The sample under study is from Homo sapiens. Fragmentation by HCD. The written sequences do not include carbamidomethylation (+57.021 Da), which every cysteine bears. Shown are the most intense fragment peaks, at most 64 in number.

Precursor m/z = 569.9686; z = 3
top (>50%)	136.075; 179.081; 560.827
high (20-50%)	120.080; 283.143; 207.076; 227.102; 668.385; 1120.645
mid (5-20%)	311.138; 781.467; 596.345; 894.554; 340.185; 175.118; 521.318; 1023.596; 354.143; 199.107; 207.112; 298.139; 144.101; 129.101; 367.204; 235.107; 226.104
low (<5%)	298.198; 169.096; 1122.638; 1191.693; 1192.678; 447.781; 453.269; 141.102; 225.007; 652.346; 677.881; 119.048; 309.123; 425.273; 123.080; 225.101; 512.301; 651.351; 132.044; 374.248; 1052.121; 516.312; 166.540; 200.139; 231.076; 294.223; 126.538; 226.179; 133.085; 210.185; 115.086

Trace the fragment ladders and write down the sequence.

A precursor at m/z 569.9686 with charge 3+ means a neutral mass of 1706.884 Da.

y series from the C-terminal end, starting value H2O + H+ (19.018):
y1 175.118: +156.100 = R
y3 374.248: +199.130 = a gap that could be A + K
y4 521.318: +147.070 = F
y5 668.385: +147.067 = F
y6 781.467: +113.082 = L/I
y7 894.554: +113.087 = L/I
y8 1023.596: +129.042 = E
y9 1120.645: +97.049 = P
y10 1191.693: +71.048 = A
Gap between the last y ion and the whole peptide (MH+): 516.20 = a gap that this step does not resolve

From the N-terminus, the b series, with one proton (1.007) as its origin:
b1 207.076: +206.069 = Y with the terminal +43.01
b2 354.143: +147.067 = F

Given the precursor mass, the b ion at 354.143 and the y ion at 1191.693 break bonds that are 163.06 apart: Y

Combined: (carb)-YFYAPELLFF(199.130 Da)R. These steps give only the mass of each gap. I and L are not distinguished.

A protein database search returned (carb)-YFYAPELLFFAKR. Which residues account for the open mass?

AK weighs 199.132, for the gap of 199.130.
Calculated mass 1706.882 Da; observed 1706.884 Da.

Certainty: firm
Fragment matches: 120.080: immonium F; 136.075: immonium Y; 141.102: int(AP-CO); 169.096: int(AP); 175.118: y1; 179.081: a1; 199.107: int(PE-CO); 200.139: int(AK); 207.076: b1; 207.112: int(YA-CO); 227.102: int(PE); 235.107: int(YA); 283.143: int(FY-CO); 298.139: int(APE); 311.138: int(FY); 340.185: int(PEL); 354.143: b2; 374.248: y3; 447.781: y7++; 453.269: int(PELL); 512.301: y8++; 521.318: y4; 560.827: y9++; 596.345: y10++; 668.385: y5; 677.881: y11++; 781.467: y6; 894.554: y7; 1023.596: y8; 1120.645: y9; 1191.693: y10